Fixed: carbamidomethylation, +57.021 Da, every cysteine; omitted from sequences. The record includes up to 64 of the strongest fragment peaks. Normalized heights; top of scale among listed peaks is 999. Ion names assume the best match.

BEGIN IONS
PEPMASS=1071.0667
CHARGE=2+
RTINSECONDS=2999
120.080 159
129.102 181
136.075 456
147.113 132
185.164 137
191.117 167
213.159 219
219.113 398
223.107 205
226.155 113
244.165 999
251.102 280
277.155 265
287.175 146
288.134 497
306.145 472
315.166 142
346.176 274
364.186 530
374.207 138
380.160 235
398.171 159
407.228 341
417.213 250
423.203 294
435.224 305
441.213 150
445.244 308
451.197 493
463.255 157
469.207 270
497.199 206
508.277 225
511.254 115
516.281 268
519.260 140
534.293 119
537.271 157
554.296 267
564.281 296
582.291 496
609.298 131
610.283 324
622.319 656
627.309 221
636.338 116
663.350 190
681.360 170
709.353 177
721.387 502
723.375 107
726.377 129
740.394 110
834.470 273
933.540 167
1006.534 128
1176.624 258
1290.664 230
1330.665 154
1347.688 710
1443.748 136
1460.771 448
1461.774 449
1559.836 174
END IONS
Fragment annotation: y1 +K 147.11; y2 +P 244.17; y3 +Y 407.23; y4 +T 508.28; y5 +N 622.32; y6 +V 721.39; y7 +I 834.47; y8 +V 933.54; y11 +GGE 1176.62; y12 +N 1290.66; y13 +G 1347.69; y14 +L 1460.77; y15 +V 1559.84; b2 +AF 219.11; b3 +S 306.15; b4 +Y 469.21; b5 +L 582.29; b6 +V 681.36; y1-H2O 129.10; y2-H2O 226.16; y13-NH3 1330.67; y14-NH3 1443.75; b3-H2O 288.13; b4-H2O 451.20; b5-H2O 564.28; b6-H2O 663.35; a2 191.12; a4 441.21; a5 554.30; int(LV-CO) 185.16; int(LV) 213.16; int(SY-CO) 223.11; int(SY) 251.10; int(YL) 277.16; int(VNT) 315.17; int(SYL-H2O) 346.18; int(SYL) 364.19; int(FSY-H2O) 380.16; int(FSY) 398.17; int(SYLV) 463.26; int(FSYL) 511.25; imm(F) 120.08; imm(Y) 136.08; y14+i 1461.77
Possible sequences:
1. AFSYLVLGNGGEVIVNTYPK - near certain, 99%
Modified residues: none; Calculated monoisotopic mass: 2140.1205 Da; Precursor mass error: -0.8 ppm; Bonds covered: 16 of 19; Observed mass: 2140.119 Da; Order taken from the database: A1-F2, G10-E12

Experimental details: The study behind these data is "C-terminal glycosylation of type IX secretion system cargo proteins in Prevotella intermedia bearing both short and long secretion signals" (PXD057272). The analysed material came from Prevotella intermedia ATCC 25611 = DSM 20706. Experimental condition: strain: ATCC 25611; medium: brain-heart infusion and tryptic soy broth with hemin, vitamin K and cysteine; time: 24 h growth. Enzyme used for proteolysis: trypsin. The experiment used Orbitrap Fusion Lumos as its mass spectrometer.